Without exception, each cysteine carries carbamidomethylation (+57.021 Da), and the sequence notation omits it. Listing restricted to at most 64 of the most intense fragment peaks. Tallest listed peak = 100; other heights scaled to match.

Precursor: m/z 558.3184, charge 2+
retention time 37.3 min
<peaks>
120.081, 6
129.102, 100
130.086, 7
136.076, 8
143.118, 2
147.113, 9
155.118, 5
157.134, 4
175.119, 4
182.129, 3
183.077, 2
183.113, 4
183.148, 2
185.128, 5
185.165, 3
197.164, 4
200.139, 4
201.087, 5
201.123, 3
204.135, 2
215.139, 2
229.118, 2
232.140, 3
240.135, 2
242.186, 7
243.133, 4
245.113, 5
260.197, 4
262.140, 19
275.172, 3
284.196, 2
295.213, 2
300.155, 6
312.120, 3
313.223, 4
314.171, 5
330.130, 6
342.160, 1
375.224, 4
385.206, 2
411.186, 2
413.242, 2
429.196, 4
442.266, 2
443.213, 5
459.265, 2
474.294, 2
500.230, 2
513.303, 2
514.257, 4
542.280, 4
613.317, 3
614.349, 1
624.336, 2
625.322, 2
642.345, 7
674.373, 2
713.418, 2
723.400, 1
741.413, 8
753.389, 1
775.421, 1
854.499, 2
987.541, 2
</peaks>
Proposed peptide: KAIEAEVLKD
Est. probability: 99%
Could also be: none close
Modified residues: none
Monoisotopic mass: 1114.6234 Da
Precursor error: -1.0 ppm
Share of listed intensity explained: 35%
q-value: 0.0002
Protein match: Motility protein A (motA, F7IWN1)
Position in protein: 250-259
Protein's organism: Treponema denticola
Neutral mass: 1114.622 Da
Order not shown by the fragments: K9-D10
Ions assigned:
<peaks>
120.081, 6 none
129.102, 100 none
130.086, 7 none
136.076, 8 none
143.118, 2 none
147.113, 9 none
155.118, 5 none
157.134, 4 none
175.119, 4 none
182.129, 3 b2-H2O
183.077, 2 none
183.113, 4 b2-NH3
183.148, 2 none
185.128, 5 none
185.165, 3 none
197.164, 4 none
200.139, 4 b2
201.087, 5 none
201.123, 3 none
204.135, 2 none
215.139, 2 none
229.118, 2 none
232.140, 3 none
240.135, 2 none
242.186, 7 none
243.133, 4 none
245.113, 5 y2-NH3
260.197, 4 none
262.140, 19 y2
275.172, 3 none
284.196, 2 none
295.213, 2 b3-H2O
300.155, 6 internal-AEV
312.120, 3 internal-EAE-H2O
313.223, 4 b3
314.171, 5 internal-AIE
330.130, 6 internal-EAE
342.160, 1 none
375.224, 4 y3
385.206, 2 internal-AIEA
411.186, 2 none
413.242, 2 internal-AEVL
429.196, 4 internal-EAEV
442.266, 2 b4
443.213, 5 internal-IEAE
459.265, 2 none
474.294, 2 y4
500.230, 2 none
513.303, 2 b5
514.257, 4 none
542.280, 4 none
613.317, 3 none
614.349, 1 a6
624.336, 2 b6-H2O
625.322, 2 b6-NH3
642.345, 7 b6
674.373, 2 y6
713.418, 2 a7
723.400, 1 b7-H2O
741.413, 8 b7
753.389, 1 none
775.421, 1 none
854.499, 2 b8
987.541, 2 y9
</peaks>

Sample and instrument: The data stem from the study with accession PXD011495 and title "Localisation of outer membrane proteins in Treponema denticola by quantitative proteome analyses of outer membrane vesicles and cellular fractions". Material from Treponema denticola ATCC 35405 was analysed. Experimental condition: strain: ATCC 35405. Protein digestion was performed with trypsin. Measurements were performed with Q Exactive as the instrument.